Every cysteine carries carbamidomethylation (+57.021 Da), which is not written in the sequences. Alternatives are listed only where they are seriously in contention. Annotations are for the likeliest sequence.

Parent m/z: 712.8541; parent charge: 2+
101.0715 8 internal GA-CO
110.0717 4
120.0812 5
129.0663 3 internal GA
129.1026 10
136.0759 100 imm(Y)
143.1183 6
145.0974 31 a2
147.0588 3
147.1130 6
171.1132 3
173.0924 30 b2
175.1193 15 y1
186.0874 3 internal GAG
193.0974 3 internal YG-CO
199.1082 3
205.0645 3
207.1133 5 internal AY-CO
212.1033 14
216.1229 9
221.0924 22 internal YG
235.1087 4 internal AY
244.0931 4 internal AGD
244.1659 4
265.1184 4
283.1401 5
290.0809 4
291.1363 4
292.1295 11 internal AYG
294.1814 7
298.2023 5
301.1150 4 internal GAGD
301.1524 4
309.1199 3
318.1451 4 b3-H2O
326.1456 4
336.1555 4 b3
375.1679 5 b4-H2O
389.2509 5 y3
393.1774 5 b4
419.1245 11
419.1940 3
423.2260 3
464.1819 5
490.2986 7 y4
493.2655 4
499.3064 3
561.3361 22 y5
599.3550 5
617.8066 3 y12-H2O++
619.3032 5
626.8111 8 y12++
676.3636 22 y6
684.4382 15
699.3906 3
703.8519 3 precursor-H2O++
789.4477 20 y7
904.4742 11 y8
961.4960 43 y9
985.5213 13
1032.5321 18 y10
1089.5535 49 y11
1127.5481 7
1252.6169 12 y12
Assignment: TAYGAGDLDATTLR, probability 99%
Mods: none
Error: -0.5 ppm
Explained intensity: 72%
Source protein: TUG ubiquitin-like domain-containing protein (Esi_0245_0032, D7FT66)
Order not shown by the fragments: T1-A2, T12-L13

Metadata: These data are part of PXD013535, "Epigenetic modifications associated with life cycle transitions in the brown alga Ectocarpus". Sample: Ectocarpus siliculosus. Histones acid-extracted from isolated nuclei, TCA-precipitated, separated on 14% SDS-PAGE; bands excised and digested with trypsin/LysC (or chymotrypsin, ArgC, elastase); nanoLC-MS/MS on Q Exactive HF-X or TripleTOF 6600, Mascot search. The sample: strain: Ec32; material: histones from isolated nuclei; extract: acid-extracted histones, SDS-PAGE gel band, protease digest. The peptides result from digestion with trypsin. MS instrument: Q Exactive HF-X | fragmentation: HCD.